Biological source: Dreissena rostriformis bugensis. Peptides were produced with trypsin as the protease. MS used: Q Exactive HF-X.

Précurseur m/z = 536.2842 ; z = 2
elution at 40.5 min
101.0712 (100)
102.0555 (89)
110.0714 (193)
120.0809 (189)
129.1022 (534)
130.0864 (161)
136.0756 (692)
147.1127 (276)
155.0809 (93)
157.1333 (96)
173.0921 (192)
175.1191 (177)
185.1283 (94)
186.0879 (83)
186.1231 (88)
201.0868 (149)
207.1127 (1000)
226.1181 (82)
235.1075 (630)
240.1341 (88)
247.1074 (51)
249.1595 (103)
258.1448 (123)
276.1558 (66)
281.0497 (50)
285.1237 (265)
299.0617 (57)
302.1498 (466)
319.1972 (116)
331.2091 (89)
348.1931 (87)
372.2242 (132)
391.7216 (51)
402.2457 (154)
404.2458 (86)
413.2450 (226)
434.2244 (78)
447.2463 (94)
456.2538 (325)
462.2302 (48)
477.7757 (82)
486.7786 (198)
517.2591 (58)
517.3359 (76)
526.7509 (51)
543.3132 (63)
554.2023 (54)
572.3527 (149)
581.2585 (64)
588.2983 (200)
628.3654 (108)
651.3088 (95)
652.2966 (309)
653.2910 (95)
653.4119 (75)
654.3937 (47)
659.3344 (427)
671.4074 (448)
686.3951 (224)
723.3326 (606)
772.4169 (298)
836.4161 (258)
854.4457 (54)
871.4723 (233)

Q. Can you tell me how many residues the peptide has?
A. Length: 11 residues.

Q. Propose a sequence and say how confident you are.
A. AEGQNGLAGVR
Certainty: probable, 90%
Alternatives: none found

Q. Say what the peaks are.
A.
| m/z | ion |
|---|---|
| 175.1191 | y1+ |
| 331.2091 | y3+ |
| 402.2457 | y4+ |
| 572.3527 | y6+ |
| 686.3951 | y7+ |
| 871.4723 | y9+ |
| 201.0868 | b2+ |
| 854.4457 | y9-NH3+ |
| 653.2910 | b7-NH3+ |
| 173.0921 | a2+ |
| 101.0712 | immonium Q |
| 102.0555 | immonium E |
Apparently also in the isolation window: AYIAAM(ox)DTAK, charge 2, m/z 535.76; its peaks: y1+ 147.1127, b2+ 235.1075, y3+ 319.1972, b3+ 348.1931, y4+ 434.2244, y5+ 581.2585, y6+ 652.2966, y7+ 723.3326, y8+ 836.4161